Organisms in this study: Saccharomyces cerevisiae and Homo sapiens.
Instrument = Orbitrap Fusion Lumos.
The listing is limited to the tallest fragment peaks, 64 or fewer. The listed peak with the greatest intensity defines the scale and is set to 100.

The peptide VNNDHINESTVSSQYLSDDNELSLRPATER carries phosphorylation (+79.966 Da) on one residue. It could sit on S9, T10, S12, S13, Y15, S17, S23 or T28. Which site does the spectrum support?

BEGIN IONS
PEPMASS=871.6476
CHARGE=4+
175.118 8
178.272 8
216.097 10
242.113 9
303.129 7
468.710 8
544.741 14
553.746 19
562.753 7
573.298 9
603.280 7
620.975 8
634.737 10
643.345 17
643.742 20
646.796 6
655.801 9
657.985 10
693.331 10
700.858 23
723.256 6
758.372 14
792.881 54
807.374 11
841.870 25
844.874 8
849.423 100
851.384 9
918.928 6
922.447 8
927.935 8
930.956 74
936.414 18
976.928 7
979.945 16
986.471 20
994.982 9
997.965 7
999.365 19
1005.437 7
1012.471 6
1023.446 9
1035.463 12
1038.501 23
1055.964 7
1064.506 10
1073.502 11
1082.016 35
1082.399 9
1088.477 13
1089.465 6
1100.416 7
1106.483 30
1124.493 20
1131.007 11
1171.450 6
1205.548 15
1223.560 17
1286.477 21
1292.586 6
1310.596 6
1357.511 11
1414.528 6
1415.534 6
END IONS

The modification is placed on S17, which gives VNNDHINESTVSSQYLS(ph)DDNELSLRPATER. Placement on S17 fits y14(2+) at 841.870 and b15(2+) at 844.874; placement on Y15 does not. Ion evidence (y14(2+) at 841.870, b15(2+) at 844.874 and y16(2+) at 979.945) fits S17, not S13. b12(2+) at 655.801, y14(2+) at 841.870 and y16(2+) at 979.945 can be explained by S17 but not by S12.

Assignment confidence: 99%
Annotation:
175.118 y1
216.097 int. SQ
303.129 int. SSQ
468.710 b8(2+)
553.746 b10-18(2+)
562.753 b10(2+)
573.298 y5
603.280 b11-18(2+)
643.345 y11(2+)
646.796 b12-18(2+)
655.801 b12(2+)
693.331 b6
700.858 y12(2+)
758.372 y13(2+)
792.881 y14-98(2+)
807.374 b7
841.870 y14(2+)
844.874 b15(2+)
849.423 y15-98(2+)
930.956 y16-98(2+)
936.414 b8
979.945 y16(2+)
994.982 y17-98(2+)
1005.437 b9-18
1023.446 b9
1035.463 y17-17(2+)
1038.501 y18-98(2+)
1082.016 y19-98(2+)
1106.483 b10-18
1124.493 b10
1131.007 y19(2+)
1205.548 b11-18
1223.560 b11
1292.586 b12-18
1310.596 b12